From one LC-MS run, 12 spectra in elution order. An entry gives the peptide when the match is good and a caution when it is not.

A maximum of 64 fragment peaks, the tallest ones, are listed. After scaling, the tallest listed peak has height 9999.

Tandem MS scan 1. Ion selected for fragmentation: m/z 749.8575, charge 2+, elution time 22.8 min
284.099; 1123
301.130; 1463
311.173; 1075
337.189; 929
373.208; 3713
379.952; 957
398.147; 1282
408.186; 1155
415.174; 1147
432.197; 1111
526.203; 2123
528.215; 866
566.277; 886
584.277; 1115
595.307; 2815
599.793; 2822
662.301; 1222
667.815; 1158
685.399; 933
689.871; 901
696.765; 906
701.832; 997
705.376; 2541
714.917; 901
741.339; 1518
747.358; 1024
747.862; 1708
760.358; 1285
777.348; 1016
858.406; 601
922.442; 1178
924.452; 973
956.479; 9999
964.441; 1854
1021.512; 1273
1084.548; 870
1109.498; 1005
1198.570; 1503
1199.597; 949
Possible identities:
1. WNNQPVHSYPEK: 0.90
Calculated monoisotopic mass: 1497.7001 Da
Share of listed intensity explained: 52%
Explained peaks: 284.099 b2-NH3, 301.130 b2, 373.208 y3, 398.147 b3-NH3, 415.174 b3, 526.203 b4-NH3, 584.277 int PVHSY, 599.793 y10++, 741.339 prec-NH3++, 760.358 y6, 858.406 b7-H2O, 956.479 y8, 1084.548 y9, 1109.498 b9-NH3, 1198.570 y10

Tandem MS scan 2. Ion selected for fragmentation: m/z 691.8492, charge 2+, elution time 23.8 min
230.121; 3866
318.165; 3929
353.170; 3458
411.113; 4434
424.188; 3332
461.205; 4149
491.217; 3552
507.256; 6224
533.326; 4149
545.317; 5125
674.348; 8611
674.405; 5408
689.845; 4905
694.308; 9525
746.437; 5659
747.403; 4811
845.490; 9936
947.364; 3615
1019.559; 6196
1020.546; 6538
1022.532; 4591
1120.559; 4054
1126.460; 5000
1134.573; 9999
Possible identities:
1. C(cam)SLILSFLC(cam)NR: 0.30
Explained peaks: 674.348 b6, 1022.532 y8

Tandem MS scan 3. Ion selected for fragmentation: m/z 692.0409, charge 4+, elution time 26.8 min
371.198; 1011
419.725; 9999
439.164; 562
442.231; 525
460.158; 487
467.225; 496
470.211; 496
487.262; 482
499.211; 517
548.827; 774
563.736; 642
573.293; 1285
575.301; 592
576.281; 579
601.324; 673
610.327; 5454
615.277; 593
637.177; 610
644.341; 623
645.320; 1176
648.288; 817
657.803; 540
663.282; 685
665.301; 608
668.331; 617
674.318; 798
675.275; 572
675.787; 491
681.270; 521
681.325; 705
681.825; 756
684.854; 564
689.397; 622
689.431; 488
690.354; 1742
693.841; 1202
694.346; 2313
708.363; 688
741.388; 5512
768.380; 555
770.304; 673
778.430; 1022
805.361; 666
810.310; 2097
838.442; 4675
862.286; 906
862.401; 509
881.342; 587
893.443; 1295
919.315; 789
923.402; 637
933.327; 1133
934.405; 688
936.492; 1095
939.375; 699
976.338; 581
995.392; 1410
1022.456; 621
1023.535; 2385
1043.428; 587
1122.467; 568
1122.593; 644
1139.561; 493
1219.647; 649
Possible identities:
1. M(ox)YQGAGGEAGGPGASGM(ox)DDDAPPASGGAGPK: 0.90
Calculated monoisotopic mass: 2764.1341 Da
Share of listed intensity explained: 40%
Explained peaks: 371.198 y9++, 419.725 y10++, 439.164 b3, 467.225 int PPASGG, 573.293 y7, 644.341 y8, 681.270 b7, 741.388 y9, 810.310 b8, 838.442 y10, 881.342 b9, 934.405 y22-NH3++, 995.392 b11

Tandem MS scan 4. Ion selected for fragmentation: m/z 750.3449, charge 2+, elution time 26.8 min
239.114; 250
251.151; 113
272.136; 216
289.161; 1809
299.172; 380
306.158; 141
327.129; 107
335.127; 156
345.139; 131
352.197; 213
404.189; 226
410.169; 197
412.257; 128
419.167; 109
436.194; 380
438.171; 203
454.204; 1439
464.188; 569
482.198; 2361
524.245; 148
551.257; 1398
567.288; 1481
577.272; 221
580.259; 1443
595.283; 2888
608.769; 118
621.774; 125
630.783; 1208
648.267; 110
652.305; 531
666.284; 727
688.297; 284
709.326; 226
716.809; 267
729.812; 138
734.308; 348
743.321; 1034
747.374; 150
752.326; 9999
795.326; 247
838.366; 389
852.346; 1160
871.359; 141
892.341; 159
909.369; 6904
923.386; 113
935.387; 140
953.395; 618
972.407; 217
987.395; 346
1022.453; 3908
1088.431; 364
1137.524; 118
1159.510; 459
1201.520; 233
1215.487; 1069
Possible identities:
1. AVQLTSSM(ox)SASDMR: 0.90
Calculated monoisotopic mass: 1498.6756 Da
Share of listed intensity explained: 6%
Explained peaks: 299.172 b3, 306.158 y2, 412.257 b4, 648.267 y6-H2O, 666.284 y6, 795.326 y7-H2O, 923.386 y9-CH4SO, 987.395 y9, 1088.431 y10, 1137.524 y11-CH4SO, 1201.520 y11

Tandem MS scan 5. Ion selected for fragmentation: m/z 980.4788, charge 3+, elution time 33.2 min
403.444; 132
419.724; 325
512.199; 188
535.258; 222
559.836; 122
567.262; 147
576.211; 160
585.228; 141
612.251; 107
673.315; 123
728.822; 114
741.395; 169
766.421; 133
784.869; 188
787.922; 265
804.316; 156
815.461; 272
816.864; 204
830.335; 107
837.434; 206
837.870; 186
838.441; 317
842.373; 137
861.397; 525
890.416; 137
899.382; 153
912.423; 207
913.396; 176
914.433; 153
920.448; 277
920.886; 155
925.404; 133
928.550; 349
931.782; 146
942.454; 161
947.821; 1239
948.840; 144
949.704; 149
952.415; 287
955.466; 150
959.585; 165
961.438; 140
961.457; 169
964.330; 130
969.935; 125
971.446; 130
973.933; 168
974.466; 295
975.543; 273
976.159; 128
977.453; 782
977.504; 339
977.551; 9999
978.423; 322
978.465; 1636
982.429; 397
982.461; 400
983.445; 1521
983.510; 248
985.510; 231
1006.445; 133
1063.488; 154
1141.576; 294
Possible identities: no confident match

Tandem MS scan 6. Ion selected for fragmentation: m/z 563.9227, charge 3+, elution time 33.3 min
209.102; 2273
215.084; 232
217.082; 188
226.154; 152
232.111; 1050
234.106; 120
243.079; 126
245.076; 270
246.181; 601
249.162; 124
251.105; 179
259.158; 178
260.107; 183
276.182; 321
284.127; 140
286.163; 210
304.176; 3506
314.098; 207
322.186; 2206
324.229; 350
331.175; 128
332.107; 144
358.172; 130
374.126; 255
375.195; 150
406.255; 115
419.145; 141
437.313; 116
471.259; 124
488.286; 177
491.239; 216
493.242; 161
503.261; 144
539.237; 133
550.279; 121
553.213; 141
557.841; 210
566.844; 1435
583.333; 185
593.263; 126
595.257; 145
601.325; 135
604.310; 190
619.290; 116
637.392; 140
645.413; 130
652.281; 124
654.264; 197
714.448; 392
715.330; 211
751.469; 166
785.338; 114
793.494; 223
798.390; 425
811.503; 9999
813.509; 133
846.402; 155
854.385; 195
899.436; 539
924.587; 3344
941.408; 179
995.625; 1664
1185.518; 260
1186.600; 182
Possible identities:
1. C(cam)VDESSLTGHGWDVK: 0.90
Calculated monoisotopic mass: 1688.7464 Da
Share of listed intensity explained: 9%
Explained peaks: 232.111 a2, 246.181 y2, 260.107 b2, 550.279 y10++, 604.310 y5, 798.390 y7, 899.436 y8

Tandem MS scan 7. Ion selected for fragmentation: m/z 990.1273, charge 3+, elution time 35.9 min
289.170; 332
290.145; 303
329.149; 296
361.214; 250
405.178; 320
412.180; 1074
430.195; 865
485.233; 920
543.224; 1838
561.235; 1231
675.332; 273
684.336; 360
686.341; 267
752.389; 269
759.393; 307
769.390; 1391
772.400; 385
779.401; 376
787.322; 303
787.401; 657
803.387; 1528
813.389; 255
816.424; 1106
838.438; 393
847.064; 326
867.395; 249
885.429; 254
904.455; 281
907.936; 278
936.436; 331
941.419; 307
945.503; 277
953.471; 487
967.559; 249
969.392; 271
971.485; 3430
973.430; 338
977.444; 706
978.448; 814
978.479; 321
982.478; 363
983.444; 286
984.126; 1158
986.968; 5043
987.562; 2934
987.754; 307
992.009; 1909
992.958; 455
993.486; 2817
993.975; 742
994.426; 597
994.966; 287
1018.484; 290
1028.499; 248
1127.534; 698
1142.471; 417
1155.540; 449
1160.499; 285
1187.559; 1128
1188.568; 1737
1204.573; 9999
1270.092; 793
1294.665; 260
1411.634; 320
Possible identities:
1. DVNTMPGPTQNM(ox)LSVPYDVSSGGGVHHR: 0.60
Explained peaks: 329.149 b3, 412.180 b4-H2O, 430.195 b4, 543.224 b5-H2O, 561.235 b5, 675.332 y13-H2O++, 684.336 y13++, 984.126 prec-H2O+++, 1028.499 y19++, 1127.534 y21++, 1204.573 y23++, 1270.092 y24++

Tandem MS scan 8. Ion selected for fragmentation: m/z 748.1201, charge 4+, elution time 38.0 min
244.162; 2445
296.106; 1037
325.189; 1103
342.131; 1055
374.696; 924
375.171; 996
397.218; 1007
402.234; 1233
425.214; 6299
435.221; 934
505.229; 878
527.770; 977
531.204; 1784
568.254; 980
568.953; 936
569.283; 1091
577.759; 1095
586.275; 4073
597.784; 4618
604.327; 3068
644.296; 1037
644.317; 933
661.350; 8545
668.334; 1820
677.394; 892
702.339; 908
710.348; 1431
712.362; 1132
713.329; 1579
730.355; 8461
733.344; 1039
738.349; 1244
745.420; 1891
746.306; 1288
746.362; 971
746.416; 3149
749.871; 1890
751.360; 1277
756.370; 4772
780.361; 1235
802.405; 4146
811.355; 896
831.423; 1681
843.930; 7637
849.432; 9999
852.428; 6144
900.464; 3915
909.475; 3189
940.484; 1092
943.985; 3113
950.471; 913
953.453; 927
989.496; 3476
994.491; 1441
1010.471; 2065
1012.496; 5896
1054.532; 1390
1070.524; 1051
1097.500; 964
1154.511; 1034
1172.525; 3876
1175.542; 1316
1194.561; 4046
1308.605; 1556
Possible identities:
1. SSLHPFSPPKPEDIATIC(cam)YTSGTTGTPK: 0.99
Calculated monoisotopic mass: 2988.4539 Da
Share of listed intensity explained: 55%
Explained peaks: 244.162 y2, 342.131 int PED, 374.696 y8++, 375.171 int TIC(cam), 397.218 a4, 402.234 y4, 425.214 b4, 568.953 b16+++, 569.283 b16+++ isotope, 577.759 y11-H2O++, 604.327 y6, 644.317 y7-NH3, 661.350 y7, 710.348 b13++, 738.349 b7-H2O, 756.370 b7, 802.405 b15++, 831.423 y9-H2O, 843.930 b16-H2O++, 849.432 y9, 900.464 b17-H2O++, 909.475 b17++, 950.471 b9, 989.496 b18++, 994.491 y10-H2O, 1012.496 y10, 1154.511 y11-H2O, 1172.525 y11

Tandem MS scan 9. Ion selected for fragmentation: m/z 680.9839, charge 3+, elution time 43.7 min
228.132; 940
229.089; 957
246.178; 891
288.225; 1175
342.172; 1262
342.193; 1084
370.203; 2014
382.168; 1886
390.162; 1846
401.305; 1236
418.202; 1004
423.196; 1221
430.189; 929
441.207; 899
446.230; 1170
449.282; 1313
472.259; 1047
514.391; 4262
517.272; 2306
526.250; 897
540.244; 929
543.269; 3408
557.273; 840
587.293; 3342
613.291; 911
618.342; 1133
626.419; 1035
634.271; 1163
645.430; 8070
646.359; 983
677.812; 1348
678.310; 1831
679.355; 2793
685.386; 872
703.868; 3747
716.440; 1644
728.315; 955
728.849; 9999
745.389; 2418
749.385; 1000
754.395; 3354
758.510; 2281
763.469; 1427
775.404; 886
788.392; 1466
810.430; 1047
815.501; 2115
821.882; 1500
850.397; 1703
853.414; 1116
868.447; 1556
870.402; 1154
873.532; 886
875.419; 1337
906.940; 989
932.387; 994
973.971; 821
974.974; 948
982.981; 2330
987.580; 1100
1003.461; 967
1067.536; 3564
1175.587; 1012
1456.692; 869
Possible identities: not identified

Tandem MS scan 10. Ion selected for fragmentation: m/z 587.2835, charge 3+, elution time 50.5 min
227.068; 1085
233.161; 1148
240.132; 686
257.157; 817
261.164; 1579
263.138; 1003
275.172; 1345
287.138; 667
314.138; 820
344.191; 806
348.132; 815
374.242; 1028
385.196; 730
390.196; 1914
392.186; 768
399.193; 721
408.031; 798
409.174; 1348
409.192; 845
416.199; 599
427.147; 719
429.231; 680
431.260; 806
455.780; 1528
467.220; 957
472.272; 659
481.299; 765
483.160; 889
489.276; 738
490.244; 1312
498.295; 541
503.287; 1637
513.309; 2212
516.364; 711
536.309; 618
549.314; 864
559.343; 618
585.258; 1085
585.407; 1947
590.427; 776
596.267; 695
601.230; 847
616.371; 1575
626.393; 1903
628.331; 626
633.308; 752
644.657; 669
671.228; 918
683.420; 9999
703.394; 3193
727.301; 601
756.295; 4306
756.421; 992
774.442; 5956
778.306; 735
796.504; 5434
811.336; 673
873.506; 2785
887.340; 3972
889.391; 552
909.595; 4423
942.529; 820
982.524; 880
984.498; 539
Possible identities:
1. C(cam)PSGGPAEMVASLLDQK: 0.99
Calculated monoisotopic mass: 1758.8281 Da
Share of listed intensity explained: 30%
Explained peaks: 275.172 y2, 390.196 y3, 503.287 y4, 616.371 y5, 703.394 y6, 756.295 b8, 756.421 y7-H2O, 774.442 y7, 873.506 y8, 887.340 b9

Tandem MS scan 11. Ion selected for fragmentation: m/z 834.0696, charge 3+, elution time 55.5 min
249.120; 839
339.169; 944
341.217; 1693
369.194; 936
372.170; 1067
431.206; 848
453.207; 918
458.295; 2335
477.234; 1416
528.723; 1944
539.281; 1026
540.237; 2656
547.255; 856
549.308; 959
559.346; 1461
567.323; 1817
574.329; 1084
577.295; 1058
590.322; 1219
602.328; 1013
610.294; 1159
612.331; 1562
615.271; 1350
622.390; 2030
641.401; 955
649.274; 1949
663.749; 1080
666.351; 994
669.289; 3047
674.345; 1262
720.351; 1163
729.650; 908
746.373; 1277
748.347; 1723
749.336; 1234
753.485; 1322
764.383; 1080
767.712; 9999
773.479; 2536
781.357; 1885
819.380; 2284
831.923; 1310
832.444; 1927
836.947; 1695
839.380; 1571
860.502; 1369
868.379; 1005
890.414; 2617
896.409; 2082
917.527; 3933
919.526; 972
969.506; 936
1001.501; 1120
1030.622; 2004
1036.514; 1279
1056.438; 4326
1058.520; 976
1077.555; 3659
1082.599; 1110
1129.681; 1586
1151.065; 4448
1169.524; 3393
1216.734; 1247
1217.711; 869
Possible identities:
1. LSFTVSEPEDLLLC(cam)GGLESYDR: 0.90
Calculated monoisotopic mass: 2499.1839 Da
Share of listed intensity explained: 20%
Explained peaks: 453.207 y3, 528.723 y9++, 540.237 y4, 669.289 y5, 746.373 b7-H2O, 764.383 b7, 839.380 y7, 896.409 y8, 1056.438 y9, 1169.524 y10

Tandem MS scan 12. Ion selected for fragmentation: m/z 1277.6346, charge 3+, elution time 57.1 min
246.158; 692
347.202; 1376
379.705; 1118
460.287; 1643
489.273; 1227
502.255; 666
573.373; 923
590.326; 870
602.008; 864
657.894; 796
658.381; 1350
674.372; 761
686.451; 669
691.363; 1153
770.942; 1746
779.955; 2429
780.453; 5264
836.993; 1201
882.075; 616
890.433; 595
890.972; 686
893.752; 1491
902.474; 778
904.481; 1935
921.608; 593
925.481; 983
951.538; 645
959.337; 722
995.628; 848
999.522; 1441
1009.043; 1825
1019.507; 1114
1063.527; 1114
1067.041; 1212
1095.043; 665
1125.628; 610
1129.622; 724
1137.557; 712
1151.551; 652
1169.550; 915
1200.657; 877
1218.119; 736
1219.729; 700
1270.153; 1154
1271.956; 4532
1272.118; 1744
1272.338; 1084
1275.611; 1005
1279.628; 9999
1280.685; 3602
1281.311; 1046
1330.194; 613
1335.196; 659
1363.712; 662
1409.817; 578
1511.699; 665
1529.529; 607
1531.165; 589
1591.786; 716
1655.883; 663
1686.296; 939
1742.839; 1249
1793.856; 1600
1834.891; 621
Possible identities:
1. IKPTSSFELAYNTAC(cam)SLIENNNYADAEQLLLTAR: 0.90
Calculated monoisotopic mass: 3829.8833 Da
Share of listed intensity explained: 20%
Explained peaks: 246.158 y2, 347.202 y3, 460.287 y4, 573.373 y5, 686.451 y6, 1063.527 b19++, 1129.622 y10, 1200.657 y11, 1271.956 prec-NH3+++, 1363.712 y12, 1591.786 y14, 1686.296 b30++, 1742.839 b31++, 1834.891 y16

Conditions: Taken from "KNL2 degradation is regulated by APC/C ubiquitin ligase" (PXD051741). The sample was obtained from Arabidopsis thaliana. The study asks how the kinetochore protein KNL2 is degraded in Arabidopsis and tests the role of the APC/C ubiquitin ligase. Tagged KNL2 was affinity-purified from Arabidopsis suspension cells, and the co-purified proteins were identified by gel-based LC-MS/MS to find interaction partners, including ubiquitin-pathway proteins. The sample: extract: IgG bead affinity purification, in-gel tryptic digest. Digestion enzyme: trypsin. The instrument used was maXis.